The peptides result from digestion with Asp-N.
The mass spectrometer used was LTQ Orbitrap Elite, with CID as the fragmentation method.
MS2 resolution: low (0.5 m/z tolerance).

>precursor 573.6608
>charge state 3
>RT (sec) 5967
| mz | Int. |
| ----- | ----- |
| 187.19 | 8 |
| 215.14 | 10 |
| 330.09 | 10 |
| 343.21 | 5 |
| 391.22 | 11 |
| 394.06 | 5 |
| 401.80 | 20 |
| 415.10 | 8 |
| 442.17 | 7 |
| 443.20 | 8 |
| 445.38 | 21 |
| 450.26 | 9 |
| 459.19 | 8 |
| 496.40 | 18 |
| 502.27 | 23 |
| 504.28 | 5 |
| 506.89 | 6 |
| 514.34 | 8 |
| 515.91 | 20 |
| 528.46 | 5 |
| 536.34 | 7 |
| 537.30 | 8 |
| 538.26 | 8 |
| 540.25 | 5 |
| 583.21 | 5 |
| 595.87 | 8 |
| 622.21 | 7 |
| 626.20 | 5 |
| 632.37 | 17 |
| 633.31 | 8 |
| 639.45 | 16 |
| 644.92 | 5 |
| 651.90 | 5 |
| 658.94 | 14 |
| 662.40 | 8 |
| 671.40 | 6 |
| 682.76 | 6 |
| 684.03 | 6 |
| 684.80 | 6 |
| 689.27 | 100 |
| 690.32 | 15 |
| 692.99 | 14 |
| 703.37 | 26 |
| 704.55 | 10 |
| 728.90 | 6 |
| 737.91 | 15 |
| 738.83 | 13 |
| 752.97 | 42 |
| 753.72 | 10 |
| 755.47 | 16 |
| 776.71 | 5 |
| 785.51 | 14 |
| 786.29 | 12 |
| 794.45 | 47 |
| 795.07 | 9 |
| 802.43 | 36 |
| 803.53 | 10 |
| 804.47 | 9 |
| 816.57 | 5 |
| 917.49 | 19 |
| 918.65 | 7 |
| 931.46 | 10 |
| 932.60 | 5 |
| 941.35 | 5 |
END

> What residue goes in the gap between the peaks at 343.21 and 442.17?
The spacing comes out at 98.96. That corresponds to valine (V), residue mass 99.07.

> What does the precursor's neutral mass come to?
Subtract 1.00728 from the m/z and multiply the result by 3: 1717.961 Da.

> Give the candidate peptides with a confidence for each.
DVQVFKSIIGKDGSLI (0.99)

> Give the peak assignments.
187.19: a2, 215.14: b2, 343.21: b3, 401.80: y8++, 442.17: b4, 459.19: b8++, 502.27: y10++ or y14+++, 504.28: y5, 515.91: b9++, 632.37: y6, 633.31: y6 isotope, 639.45: y12++, 671.40: y7-H2O, 689.27: y7 or y13++, 728.90: b14-H2O++, 737.91: b14++, 752.97: y14++, 785.51: b15-H2O++ or y8-NH3, 794.45: b15++, 802.43: y8 or y15++, 917.49: b8, 918.65: b8 isotope

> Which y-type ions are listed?
y5, y6, y8, y12 and y14.

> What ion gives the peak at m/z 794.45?
The peak at m/z 794.45 is b15++: the first 15 residues (DVQVFKSIIGKDGSL), charge 2+.